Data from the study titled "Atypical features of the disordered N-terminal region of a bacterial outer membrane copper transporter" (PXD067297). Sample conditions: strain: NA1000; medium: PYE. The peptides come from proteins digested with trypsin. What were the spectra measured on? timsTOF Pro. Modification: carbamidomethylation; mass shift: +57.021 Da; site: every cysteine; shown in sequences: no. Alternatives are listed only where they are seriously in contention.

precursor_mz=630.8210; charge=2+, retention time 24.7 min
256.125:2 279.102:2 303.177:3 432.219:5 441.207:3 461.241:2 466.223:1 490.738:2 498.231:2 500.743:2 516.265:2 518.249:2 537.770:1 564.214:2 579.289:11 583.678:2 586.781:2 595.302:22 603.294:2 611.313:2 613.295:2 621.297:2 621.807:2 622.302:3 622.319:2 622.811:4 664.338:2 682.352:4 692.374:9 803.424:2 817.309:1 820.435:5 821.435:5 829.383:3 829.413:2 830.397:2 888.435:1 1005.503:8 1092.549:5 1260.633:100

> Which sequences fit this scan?
APSGQQLFEQR
Match probability: 0.99

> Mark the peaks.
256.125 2 b3
279.102 2 ?
303.177 3 y2
432.219 5 y3
441.207 3 b5
461.241 2 ?
466.223 1 ?
490.738 2 ?
498.231 2 int. PSGQQ
500.743 2 ?
516.265 2 ?
518.249 2 ?
537.770 1 y9-H2O^2
564.214 2 ?
579.289 11 y4
583.678 2 ?
586.781 2 y10-NH3^2
595.302 22 y10^2
603.294 2 ?
611.313 2 int. PSGQQL
613.295 2 ?
621.297 2 ?
621.807 2 precursor-H2O^2
622.302 3 precursor-NH3^2
622.319 2 ?
622.811 4 ?
664.338 2 b7-H2O
682.352 4 b7
692.374 9 y5
803.424 2 ?
817.309 1 ?
820.435 5 y6
821.435 5 ?
829.383 3 ?
829.413 2 b8
830.397 2 ?
888.435 1 ?
1005.503 8 y8
1092.549 5 y9
1260.633 100 precursor

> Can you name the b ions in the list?
b3, b5, b7 and b8.

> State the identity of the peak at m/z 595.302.
Ion: y10^2. m/z: 595.302. Corresponds to the last 10 residues (PSGQQLFEQR), charge 2+.